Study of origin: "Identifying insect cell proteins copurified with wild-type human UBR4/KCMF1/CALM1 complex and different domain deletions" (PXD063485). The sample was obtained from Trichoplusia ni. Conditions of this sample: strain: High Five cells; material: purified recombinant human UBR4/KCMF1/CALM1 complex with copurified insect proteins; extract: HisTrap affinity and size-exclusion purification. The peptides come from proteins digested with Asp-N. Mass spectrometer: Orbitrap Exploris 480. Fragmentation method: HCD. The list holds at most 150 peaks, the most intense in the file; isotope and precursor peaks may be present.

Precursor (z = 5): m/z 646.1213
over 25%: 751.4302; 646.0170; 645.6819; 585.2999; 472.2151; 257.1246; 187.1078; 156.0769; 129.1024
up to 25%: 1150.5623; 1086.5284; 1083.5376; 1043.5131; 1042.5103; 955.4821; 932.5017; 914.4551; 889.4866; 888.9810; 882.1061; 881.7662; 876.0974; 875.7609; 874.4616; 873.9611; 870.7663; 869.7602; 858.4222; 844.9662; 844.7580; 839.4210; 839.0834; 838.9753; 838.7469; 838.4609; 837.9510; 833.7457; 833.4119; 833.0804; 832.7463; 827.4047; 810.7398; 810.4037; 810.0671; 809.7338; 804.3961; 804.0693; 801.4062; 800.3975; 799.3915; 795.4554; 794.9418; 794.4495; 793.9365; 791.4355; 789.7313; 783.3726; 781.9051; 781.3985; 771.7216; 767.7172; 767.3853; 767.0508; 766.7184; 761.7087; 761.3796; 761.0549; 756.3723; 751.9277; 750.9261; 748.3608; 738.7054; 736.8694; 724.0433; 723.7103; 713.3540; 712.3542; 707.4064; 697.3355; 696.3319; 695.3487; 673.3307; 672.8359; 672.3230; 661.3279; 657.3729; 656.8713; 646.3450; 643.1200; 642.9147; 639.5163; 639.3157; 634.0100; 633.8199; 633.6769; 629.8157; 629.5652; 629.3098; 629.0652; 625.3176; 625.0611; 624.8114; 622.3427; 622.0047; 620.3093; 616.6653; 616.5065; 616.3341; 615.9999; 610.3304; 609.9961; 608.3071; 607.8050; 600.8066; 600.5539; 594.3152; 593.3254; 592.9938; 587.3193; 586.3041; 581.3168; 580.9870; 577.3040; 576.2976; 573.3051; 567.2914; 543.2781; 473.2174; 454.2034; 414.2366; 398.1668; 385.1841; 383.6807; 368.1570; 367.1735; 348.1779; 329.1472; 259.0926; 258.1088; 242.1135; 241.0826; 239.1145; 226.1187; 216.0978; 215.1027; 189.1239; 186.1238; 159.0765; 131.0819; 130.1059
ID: DVKAEEKNSTLEQDKPKVEEESQLSQTH, 99%
Modified residues: none | Monoisotopic mass: 3225.5637 Da | Intensity explained: 38% | Taxon: Trichoplusia ni | Order not shown by the fragments: D1-V2, K3-A4, K7-N8, S9-E12, D14-K15, P16-E19
Identified fragments:
| m/z | ion |
|---|---|
| 472.2151 | y4 |
| 585.2999 | y5 |
| 156.0769 | y1 |
| 187.1078 | a2 |
| 257.1246 | y2 |
| 696.3319 | y6-NH3 |
| 800.3975 | y7 |
| 810.0671 | b21+++ M+1 |
| 586.3041 | y5 M+1 |
| 839.0834 | b22+++ M+1 |
| 810.4037 | b21+++ M+2 |
| 473.2174 | y4 M+1 |
| 215.1027 | b2 |
| 809.7338 | b21+++ |
| 543.2781 | b5 |
| 839.4210 | b22+++ M+2 |
| 767.0508 | b20+++ M+1 |
| 713.3540 | y6 |
| 838.7469 | b22+++ |
| 385.1841 | y3 |
| 801.4062 | y7 M+1 |
| 348.1779 | y6-H2O++ |
| 767.3853 | b20+++ M+2 |
| 766.7184 | b20+++ |
| 672.3230 | b6 |
| 756.3723 | y13++ |
| 239.1145 | y2-H2O |
| 414.2366 | b4 |
| 567.2914 | y5-H2O |
| 723.7103 | b19+++ |
| 368.1570 | y3-NH3 |
| 810.7398 | b21+++ M+3 |
| 724.0433 | b19+++ M+1 |
| 712.3542 | internal-PKVEEE |
| 736.8694 | b13++ |
| 858.4222 | b15++ |
| 695.3487 | y6-H2O |
| 672.8359 | b12++ |
| 783.3726 | y7-NH3 |
| 767.7172 | b20+++ M+3 |
| 454.2034 | y4-H2O |
| 771.7216 | y20+++ |
| 914.4551 | b8 |
| 697.3355 | y6-NH3 M+1 |
| 367.1735 | y3-H2O |